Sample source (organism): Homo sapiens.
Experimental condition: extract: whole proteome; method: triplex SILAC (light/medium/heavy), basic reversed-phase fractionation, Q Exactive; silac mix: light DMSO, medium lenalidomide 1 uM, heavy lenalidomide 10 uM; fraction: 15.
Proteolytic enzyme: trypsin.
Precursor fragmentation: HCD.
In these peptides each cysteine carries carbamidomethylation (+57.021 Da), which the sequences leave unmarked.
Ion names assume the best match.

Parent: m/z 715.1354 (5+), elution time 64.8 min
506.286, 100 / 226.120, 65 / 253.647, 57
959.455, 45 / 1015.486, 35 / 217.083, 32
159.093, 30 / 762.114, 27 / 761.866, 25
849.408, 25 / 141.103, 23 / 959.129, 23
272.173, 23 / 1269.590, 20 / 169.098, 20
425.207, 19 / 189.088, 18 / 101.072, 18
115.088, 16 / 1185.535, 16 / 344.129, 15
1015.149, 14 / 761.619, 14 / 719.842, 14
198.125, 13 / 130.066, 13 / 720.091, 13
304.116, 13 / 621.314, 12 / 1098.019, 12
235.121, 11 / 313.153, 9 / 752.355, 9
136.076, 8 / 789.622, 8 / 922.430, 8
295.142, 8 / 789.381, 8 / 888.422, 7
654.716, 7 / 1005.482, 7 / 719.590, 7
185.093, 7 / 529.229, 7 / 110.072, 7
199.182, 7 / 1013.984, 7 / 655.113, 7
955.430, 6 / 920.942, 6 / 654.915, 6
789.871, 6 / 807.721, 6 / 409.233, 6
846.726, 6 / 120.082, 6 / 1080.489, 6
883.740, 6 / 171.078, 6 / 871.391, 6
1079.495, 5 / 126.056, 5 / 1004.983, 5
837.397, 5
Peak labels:
y2: 272.173
y3: 409.233
y4: 506.286
y4++: 253.647
y5: 621.314
y6: 752.355
y7: 849.408
y7++: 425.207
y21+++: 888.422
y25+++: 1015.149
b2: 217.083
b3: 304.116
b5: 529.229
a2: 189.088
int(PA-CO): 141.103
int(PA): 169.098
int(SP): 185.093
int(PQ-CO): 198.125
int(PQ): 226.120
int(PH): 235.121
int(SPQ-H2O): 295.142
int(SPQ): 313.153
int(PMD): 344.129
immonium Q: 101.072
immonium H: 110.072
immonium F: 120.082
immonium W: 159.093
y25+++ M+1: 1015.486
What it could be: {"SESPQPAPDWGSQRPFHRFDDVWPMDPHPR": 0.90}
Mods: none; Precursor error: +3.6 ppm; Backbone bonds with an ion: 10 of 29; Protein: HCLS1-associated protein X-1 (HAX1, O00165); Protein positions: 151-180; Taxon: Homo sapiens; Residues whose order the peaks leave open: S1-E2, P4-Q5, P6-D9, W10-W23, P29-R30